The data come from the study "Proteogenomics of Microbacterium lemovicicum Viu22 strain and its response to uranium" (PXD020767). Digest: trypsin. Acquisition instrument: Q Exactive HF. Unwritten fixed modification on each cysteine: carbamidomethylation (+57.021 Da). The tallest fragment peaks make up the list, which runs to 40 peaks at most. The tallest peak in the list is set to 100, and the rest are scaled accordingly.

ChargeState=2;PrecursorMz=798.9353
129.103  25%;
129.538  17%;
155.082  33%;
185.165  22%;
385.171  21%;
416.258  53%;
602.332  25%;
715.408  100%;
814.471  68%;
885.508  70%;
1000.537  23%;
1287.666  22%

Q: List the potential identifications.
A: VLPGTEDAVLADIQR
Certainty: 99%

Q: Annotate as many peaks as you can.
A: [(155.082, "int PG"), (185.165, "a2"), (385.171, "int PGTE"), (416.258, "y3"), (602.332, "y5"), (715.408, "y6"), (814.471, "y7"), (885.508, "y8"), (1000.537, "y9"), (1287.666, "y12")]

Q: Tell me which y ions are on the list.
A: y3, y5, y6, y7, y8, y9 and y12.

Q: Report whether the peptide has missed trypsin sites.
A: No site was missed.

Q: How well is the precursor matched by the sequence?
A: Calculated m/z 798.9332 implies an error of +2.6 ppm.